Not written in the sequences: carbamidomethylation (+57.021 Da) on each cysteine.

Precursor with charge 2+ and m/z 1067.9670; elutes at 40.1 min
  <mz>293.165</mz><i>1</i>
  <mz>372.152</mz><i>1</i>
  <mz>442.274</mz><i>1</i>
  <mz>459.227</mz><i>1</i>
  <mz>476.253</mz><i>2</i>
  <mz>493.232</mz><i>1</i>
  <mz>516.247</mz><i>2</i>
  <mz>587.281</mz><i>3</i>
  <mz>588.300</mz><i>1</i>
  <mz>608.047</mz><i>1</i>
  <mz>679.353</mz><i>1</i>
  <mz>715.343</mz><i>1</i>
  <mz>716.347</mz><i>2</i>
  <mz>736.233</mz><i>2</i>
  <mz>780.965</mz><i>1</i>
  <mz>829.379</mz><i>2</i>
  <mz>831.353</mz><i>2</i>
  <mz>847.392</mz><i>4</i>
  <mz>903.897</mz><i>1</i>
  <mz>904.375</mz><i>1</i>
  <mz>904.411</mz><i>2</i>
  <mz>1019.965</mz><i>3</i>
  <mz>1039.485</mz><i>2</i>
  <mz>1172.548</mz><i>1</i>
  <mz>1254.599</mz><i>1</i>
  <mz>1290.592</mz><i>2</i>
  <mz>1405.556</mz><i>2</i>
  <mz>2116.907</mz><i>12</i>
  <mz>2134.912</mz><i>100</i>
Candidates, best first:
1. QSLFGAQDPDLVQY[+79.9663]ADCK | 0.60
Neutral mass: 2133.919 Da
Assignments: 2134.912 -> precursor, 847.392 -> b8, 587.281 -> b6-NH3, 516.247 -> b5-NH3, 829.379 -> b8-H2O, 736.233 -> y5, 476.253 -> b4, 1254.599 -> b12-NH3, 459.227 -> b4-NH3, 715.343 -> b7-NH3, 1172.548 -> b11

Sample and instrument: The sample originates from Homo sapiens. Conditions of this sample: strain: HEK293T; material: cell lysate; extract: TiO2 phosphopeptide enrichment. Proteins were cut into peptides with trypsin.